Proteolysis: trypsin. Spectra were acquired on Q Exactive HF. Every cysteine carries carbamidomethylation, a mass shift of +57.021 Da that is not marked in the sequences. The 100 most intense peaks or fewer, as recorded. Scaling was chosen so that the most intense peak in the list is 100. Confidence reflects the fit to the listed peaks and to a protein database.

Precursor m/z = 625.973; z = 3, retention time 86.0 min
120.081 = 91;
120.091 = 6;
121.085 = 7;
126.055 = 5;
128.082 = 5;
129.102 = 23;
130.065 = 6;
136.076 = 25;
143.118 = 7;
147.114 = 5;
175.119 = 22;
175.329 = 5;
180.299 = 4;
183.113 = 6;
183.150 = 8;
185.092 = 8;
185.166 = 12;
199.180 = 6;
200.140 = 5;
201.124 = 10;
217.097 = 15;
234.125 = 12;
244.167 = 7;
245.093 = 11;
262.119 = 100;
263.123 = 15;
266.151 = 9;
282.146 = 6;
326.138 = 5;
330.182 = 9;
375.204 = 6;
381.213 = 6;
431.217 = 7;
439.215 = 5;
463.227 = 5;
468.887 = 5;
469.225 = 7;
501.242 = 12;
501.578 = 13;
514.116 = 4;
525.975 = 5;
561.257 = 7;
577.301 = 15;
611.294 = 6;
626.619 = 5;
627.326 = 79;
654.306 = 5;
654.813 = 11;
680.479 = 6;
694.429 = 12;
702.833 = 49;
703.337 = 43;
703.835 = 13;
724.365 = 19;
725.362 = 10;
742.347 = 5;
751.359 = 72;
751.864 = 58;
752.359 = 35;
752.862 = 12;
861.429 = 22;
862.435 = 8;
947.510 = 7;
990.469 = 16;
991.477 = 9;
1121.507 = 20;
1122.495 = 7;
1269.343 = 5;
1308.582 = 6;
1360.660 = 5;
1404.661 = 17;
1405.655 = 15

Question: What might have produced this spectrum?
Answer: FNLPPSVMEHFETATR [99%]

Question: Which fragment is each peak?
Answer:
120.081	Imm-F
121.085	Imm-F iso1
175.119	y1
185.092	internal-PS
234.125	a2
245.093	b2-NH3
262.119	b2
263.123	b2 iso1
282.146	internal-PPS
330.182	y3-NH3
375.204	b3
381.213	internal-PPSV
431.217	y7^2
501.242	y13^3
501.578	y13^3 iso1
561.257	y9^2
577.301	y5
654.306	y11^2
702.833	y12^2
703.337	y12^2 iso1
703.835	y12^2 iso2
724.365	y6
742.347	y13-H2O^2
751.359	y13^2
751.864	y13^2 iso1
752.359	y13^2 iso2
752.862	y13^2 iso3
861.429	y7
862.435	y7 iso1
990.469	y8
991.477	y8 iso1
1121.507	y9
1404.661	y12
1405.655	y12 iso1